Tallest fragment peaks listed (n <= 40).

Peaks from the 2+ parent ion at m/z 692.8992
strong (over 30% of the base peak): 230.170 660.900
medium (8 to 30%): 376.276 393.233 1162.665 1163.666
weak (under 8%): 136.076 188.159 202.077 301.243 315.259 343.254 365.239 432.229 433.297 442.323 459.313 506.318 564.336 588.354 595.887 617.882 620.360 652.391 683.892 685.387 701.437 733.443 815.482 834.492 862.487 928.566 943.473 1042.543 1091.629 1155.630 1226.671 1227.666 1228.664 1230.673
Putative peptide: [+229.1629]-LVSYEMGK[+229.1629]
Match confidence: fairly confident, 90%
Alternatives: none in contention
PTMs: a TMT 6/10/11-plex tag on the N-terminus and a TMT 6/10/11-plex tag on K8 | Monoisotopic mass: 1383.7838 Da | Precursor mass error: +0.1 ppm | Explained intensity: 21% | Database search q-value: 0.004 | Neutral mass: 1383.784 Da
Identified fragments: 136.076 imm Y | 230.170 whole tag | 315.259 a1 | 343.254 b1 | 376.276 y1 | 433.297 y2 | 442.323 b2 | 564.336 y3 | 683.892 p-H2O 2+ | 943.473 y6 | 1042.543 y7

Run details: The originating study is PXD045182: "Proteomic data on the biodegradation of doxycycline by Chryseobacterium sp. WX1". Species: Chryseobacterium sp. P567. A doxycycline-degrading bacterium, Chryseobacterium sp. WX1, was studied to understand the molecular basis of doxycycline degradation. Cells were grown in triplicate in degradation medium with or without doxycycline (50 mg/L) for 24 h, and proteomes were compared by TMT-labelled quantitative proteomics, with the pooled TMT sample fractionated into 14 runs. Sample conditions: strain: WX1; material: cells; time: 24 h; medium: doxycycline degradation medium. Proteins were proteolysed with trypsin. The fragmentation method was HCD, and the measurements were made on Orbitrap Exploris 480.